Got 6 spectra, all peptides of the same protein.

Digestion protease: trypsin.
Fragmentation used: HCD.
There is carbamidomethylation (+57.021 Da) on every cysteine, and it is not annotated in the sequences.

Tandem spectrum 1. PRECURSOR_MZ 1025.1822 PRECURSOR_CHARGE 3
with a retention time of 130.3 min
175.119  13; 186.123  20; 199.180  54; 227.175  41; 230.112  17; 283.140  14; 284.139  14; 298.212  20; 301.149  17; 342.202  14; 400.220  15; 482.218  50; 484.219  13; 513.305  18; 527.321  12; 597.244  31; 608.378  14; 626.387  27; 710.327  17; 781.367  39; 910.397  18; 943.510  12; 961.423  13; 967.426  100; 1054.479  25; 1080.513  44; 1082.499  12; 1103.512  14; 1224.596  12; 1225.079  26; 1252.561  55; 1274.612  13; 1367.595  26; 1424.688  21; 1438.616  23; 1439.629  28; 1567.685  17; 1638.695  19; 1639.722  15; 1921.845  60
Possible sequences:
* LIATQVLEVGKPWAEADGDIGEAIDFCR (prob. 0.99)
Peak labels:
175.119	y1
186.123	internal GK
199.180	a2
227.175	b2
230.112	internal TQ
283.140	internal ATQ-18
284.139	internal PW
298.212	b3
301.149	internal ATQ
342.202	internal VLE
400.220	internal ATQV
482.218	y3
484.219	y8^2
527.321	b5
597.244	y4
608.378	b6-18
626.387	b6
710.327	y5
781.367	y6
910.397	y7
961.423	y17^2
967.426	y8
1080.513	y9
1103.512	y20^2
1224.596	y22^2
1252.561	y11
1367.595	y12
1438.616	y13
1439.629	y13+i
1567.685	y14
1638.695	y15
1921.845	y17

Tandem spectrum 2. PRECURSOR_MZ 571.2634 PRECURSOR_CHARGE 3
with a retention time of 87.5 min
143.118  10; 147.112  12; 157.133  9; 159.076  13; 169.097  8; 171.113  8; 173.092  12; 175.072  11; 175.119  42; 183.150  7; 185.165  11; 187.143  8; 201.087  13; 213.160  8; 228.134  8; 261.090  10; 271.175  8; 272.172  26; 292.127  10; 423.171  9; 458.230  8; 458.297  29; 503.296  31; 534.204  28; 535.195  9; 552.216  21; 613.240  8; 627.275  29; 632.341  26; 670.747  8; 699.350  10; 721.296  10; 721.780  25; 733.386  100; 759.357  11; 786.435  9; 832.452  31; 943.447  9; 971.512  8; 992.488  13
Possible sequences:
* QYMEPACVTENTLR (prob. 0.99)
Peak labels:
169.097	internal PA
175.119	y1
261.090	internal ME
271.175	y2-17
292.127	b2
423.171	b3
503.296	y4
534.204	b4-18
535.195	b4-17
552.216	b4
632.341	y5
733.386	y6
832.452	y7
992.488	y8

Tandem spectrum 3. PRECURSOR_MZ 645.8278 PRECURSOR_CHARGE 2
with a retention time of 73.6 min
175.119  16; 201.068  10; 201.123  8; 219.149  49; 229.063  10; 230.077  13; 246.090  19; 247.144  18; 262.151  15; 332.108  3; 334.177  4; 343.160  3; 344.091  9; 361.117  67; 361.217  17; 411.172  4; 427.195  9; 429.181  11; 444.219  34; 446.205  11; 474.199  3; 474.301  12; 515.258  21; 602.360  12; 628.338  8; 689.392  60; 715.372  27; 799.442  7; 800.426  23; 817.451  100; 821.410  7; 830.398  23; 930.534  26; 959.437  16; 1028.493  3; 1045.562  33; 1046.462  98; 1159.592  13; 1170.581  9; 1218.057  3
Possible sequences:
* MNDIQSQIVSR (prob. 0.99)
Peak labels:
175.119	y1
229.063	b2-17
230.077	internal ND
246.090	b2
262.151	y2
343.160	internal NDI
344.091	b3-17
361.117	b3
361.217	y3
446.205	a4
474.199	b4
474.301	y4
602.360	y5
689.392	y6
799.442	y7-18
800.426	y7-17
817.451	y7
930.534	y8
1045.562	y9
1159.592	y10
Probable co-eluting peptide: FVSEDSLAPGDR (2+), giving b2 247.144, b3 334.177, y4 444.219, y5 515.258, y6 628.338, y7 715.372, y8 830.398, y9 959.437

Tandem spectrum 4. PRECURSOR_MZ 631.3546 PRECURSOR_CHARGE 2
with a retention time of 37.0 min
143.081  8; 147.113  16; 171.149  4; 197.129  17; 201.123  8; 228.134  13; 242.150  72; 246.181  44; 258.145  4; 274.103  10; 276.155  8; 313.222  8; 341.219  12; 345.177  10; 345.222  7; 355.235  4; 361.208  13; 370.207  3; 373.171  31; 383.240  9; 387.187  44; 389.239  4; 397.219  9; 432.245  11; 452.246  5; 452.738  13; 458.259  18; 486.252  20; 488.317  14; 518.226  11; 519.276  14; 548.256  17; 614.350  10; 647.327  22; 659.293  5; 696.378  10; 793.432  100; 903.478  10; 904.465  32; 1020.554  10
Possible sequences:
* AAVVQPGQQHVK (prob. 0.99)
Peak labels:
143.081	b2
147.113	y1
228.134	internal VQ
242.150	b3
246.181	y2
313.222	a4
341.219	b4
383.240	y3
397.219	y7^2
452.246	b5-17
452.738	y8-17^2
548.256	internal PGQQH
647.327	internal PGQQHV
696.378	y6
793.432	y7
904.465	y8-17
1020.554	y9

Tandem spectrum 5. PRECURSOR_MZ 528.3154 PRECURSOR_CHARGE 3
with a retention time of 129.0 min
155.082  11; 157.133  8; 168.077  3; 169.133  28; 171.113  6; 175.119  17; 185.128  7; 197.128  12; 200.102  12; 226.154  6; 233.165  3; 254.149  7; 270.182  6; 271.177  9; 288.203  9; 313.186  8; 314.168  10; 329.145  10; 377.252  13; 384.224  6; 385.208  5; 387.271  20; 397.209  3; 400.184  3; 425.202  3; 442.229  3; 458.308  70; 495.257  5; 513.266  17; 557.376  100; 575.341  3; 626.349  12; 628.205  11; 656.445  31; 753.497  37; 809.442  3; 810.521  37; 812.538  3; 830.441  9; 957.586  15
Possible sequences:
* LAQAEIFGPVVAVIR (prob. 0.99)
Peak labels:
155.082	internal GP
157.133	a2
169.133	internal PV-28
171.113	internal VA
175.119	y1
185.128	b2
197.128	internal PV
200.102	internal AQ
254.149	internal GPV
270.182	internal VVA
271.177	y2-17
288.203	y2
313.186	b3
329.145	internal QAE
377.252	y7^2
384.224	b4
387.271	y3
400.184	internal AQAE
442.229	internal QAEI
458.308	y4
495.257	b5-18
513.266	b5
557.376	y5
626.349	b6
656.445	y6
753.497	y7
810.521	y8
830.441	b8
957.586	y9

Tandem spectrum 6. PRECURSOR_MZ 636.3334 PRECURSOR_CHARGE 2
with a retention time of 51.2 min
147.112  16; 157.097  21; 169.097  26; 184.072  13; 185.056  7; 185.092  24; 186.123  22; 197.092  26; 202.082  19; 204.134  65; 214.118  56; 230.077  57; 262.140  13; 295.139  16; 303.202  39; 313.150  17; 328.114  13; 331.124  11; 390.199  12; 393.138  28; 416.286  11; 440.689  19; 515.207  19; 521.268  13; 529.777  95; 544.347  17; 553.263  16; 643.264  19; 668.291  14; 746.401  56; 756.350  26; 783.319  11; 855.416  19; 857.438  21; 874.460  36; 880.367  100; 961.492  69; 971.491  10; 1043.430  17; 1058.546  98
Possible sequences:
* VNPSQSDQIVGK (prob. 0.99)
Peak labels:
147.112	y1
157.097	internal VG
185.092	internal PS
186.123	a2
197.092	b2-17
204.134	y2
214.118	b2
295.139	internal PSQ-18
303.202	y3
313.150	internal PSQ
331.124	internal QSD
416.286	y4
515.207	internal PSQSD
521.268	y10-17^2
529.777	y10^2
544.347	y5
643.264	internal PSQSDQ
746.401	y7
857.438	y8-17
874.460	y8
961.492	y9
1058.546	y10
Probable co-eluting peptide: NDYPDDYNEK (2+), giving b2 230.077, y3 390.199, b3 393.138, y4 553.263, y5 668.291, y6 783.319, y7 880.367, y8 1043.430

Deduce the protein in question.
L-glutamate gamma-semialdehyde dehydrogenase (B9G79_12515, A0A1Z3NA48, Bdellovibrio bacteriovorus).

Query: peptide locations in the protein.
MNDIQSQIVSR (1-11), VNPSQSDQIVGK (513-524), LIATQVLEVGKPWAEADGDIGEAIDFCR (573-600), AAVVQPGQQHVK (728-739), LAQAEIFGPVVAVIR (869-883), QYMEPACVTENTLR (961-974).

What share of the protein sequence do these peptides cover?
They account for 92 of the protein's 982 residues (9%).